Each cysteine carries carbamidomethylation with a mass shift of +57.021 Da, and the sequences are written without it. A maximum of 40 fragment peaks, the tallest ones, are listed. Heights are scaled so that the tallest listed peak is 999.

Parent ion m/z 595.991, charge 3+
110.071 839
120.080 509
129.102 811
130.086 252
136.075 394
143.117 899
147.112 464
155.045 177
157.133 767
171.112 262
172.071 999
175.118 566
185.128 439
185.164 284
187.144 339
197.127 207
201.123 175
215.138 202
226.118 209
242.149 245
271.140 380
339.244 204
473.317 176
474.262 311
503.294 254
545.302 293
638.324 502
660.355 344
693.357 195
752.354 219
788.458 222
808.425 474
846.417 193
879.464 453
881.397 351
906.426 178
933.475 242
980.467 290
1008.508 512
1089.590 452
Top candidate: GNVIQANPGFKPSSEIK (fairly high)
Modifications: none
Molecular formula: C79H128N22O25
Theoretical neutral mass: 1784.9421 Da
Share of listed intensity explained: 33%
Bonds covered: 6 of 16
Cleavage: one end was not made by the enzyme
Residues whose order the peaks leave open: G1-N2, I4-N7, P8-F10, P12-I16
Fragment assignments: y1 (147.112); y6 (660.355); y7 (788.458); y10 (1089.590); y10++ (545.302); b2 (172.071); b3 (271.140); y1-H2O (129.102); y1-NH3 (130.086); y13-NH3++ (693.357); b2-NH3 (155.045); Imm-F (120.080)

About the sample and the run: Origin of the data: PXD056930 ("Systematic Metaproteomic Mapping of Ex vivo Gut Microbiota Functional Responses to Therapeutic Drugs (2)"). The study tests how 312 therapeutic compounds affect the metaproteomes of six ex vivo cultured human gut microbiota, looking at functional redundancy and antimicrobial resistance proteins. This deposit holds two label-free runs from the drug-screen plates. Sample details: organism: human gut metagenome; material: feces (ex vivo cultured gut microbiota). Protease: trypsin. The measurements used Orbitrap Exploris 480 as the mass spectrometer and HCD for fragmentation.